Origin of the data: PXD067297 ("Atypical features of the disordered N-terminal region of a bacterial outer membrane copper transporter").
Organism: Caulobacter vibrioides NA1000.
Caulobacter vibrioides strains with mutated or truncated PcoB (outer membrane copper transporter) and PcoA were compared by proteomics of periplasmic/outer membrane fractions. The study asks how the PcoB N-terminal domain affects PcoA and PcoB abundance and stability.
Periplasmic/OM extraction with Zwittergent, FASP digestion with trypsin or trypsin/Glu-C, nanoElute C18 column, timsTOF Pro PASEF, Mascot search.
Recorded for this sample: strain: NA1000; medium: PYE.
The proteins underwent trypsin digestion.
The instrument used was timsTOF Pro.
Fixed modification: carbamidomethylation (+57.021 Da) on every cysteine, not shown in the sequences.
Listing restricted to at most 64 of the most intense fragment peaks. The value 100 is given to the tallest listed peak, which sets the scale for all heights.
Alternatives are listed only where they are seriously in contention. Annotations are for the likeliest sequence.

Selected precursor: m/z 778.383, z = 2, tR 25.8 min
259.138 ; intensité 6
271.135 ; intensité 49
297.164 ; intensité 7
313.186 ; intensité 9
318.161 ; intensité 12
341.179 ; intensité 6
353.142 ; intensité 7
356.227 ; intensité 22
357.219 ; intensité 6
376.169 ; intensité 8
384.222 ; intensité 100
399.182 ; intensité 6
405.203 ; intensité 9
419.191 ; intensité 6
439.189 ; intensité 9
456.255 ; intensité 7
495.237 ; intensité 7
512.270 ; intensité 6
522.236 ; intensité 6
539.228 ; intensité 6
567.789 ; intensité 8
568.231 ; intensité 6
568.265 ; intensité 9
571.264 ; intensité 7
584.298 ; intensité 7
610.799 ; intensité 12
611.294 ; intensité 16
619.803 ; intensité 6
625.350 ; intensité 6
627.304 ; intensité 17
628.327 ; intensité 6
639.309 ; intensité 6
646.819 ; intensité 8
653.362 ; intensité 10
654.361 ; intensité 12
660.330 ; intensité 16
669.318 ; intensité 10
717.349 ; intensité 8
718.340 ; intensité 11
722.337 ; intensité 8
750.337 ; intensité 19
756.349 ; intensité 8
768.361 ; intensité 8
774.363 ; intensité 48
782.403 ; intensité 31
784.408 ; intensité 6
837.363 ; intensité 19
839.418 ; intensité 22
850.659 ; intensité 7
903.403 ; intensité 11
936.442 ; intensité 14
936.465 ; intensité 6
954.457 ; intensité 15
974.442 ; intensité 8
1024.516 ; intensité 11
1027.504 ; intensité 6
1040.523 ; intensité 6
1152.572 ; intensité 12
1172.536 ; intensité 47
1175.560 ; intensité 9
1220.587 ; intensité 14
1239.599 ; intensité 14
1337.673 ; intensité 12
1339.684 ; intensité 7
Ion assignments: y3 +VAE 318.161, y4 +S 405.203, y7 +PSQ 717.349, y8 +G 774.363, y9 +E 903.403, y10 +A 974.442, y12 +PT 1172.536, b3 +AQA 271.135, b4 +L 384.222, b7 +PTA 653.362, b8 +E 782.403, b9 +G 839.418, b10 +P 936.465, b14 1337.673, y8-H2O 756.349, b13-H2O 1220.587, a4 356.227, int. QAL 313.186
Suggested sequence: AQALPTAEGPSQSVAE (0.99)
Modified residues: none
Elemental formula: C65H106N18O26
Intensity explained: 51%
Source protein: MobA-like NTP transferase domain protein (CCNA_01211, A0A0H3C7K8)
Location: 105-120
Species: Caulobacter vibrioides
Precursor neutral mass: 1554.751 Da
Order not fixed by the main ion series: A1-A3, P5-T6, S11-Q12, A15-E16